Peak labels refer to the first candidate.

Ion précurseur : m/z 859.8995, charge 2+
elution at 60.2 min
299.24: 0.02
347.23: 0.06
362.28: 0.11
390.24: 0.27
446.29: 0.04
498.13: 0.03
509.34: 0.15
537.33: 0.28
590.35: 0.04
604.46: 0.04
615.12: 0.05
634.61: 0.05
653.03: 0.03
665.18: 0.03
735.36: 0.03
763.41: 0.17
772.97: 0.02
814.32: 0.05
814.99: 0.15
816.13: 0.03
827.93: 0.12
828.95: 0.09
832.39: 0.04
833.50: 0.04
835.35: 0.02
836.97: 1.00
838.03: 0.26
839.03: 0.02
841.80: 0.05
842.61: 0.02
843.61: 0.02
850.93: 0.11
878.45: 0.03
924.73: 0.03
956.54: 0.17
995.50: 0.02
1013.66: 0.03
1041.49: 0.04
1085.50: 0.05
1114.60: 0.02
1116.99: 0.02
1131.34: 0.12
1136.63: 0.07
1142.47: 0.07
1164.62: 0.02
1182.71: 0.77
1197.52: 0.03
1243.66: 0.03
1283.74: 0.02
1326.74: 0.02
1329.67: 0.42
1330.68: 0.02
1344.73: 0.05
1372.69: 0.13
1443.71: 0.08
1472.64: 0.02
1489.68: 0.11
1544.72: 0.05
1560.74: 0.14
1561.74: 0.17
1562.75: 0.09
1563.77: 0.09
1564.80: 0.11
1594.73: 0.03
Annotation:
m/z 347.23: y3
m/z 956.54: y8
m/z 1085.50: y9
m/z 1182.71: y10
m/z 1329.67: y11
m/z 390.24: b1
m/z 537.33: b2
m/z 763.41: b4
m/z 1013.66: b6
m/z 1142.47: b7
m/z 1243.66: b8
m/z 1372.69: b9
m/z 1443.71: b10
m/z 1544.72: b11
m/z 1164.62: y10-H2O
m/z 832.39: b5-H2O
m/z 995.50: b6-H2O
m/z 362.28: a1
m/z 509.34: a2
m/z 735.36: a4
m/z 1114.60: a7
m/z 1344.73: a9
m/z 850.93: parent-H2O^2
m/z 1330.68: y11 isotope
Possible peptides:
* [+229.1629]-C[+57.0215]FPESYT[+27.9949]TEATR | long shot, 35%
* [+229.1629]-C[+57.0215]FPES[+27.9949]YTTEATR | long shot, 30%
* [+229.1629]-C[+57.0215]FPESYTT[+27.9949]EATR | long shot, 20%
The fragments leave the site open.
Species: Homo sapiens
Observed mass: 1717.784 Da

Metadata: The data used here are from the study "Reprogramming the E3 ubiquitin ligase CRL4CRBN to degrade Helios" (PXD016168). Taxonomy: Homo sapiens. Conditions of this sample: run type: fraction series; strain: Jurkat; material: cells; health: T-cell acute lymphoblastic leukemia cell line; time: 4 hours; tmt channels: vehicle (DMSO) x3, ALV1 1 µM, ALV2 1 µM; fraction: 17. Digest: trypsin. Fragment spectra were generated by CID and measured on Orbitrap Fusion Lumos. Fragment masses are of low resolution, good to about 0.5 m/z.